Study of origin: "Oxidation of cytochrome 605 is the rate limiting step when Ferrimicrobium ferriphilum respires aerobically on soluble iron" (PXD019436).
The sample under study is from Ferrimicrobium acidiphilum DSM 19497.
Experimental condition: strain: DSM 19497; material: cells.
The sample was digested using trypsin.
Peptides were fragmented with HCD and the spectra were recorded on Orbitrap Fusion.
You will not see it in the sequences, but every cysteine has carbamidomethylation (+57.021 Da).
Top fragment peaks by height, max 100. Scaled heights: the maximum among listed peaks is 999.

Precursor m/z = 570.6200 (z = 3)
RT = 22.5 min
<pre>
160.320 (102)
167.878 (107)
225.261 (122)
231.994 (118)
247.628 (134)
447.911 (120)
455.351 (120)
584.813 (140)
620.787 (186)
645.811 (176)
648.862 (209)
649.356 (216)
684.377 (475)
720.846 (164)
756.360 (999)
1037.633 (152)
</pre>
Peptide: VVALSGGYTRDEASER
Probability: 0.60
Measured neutral mass: 1708.838 Da
Peak assignments: 756.360 -> y14^2, 620.787 -> y11^2, 720.846 -> y13^2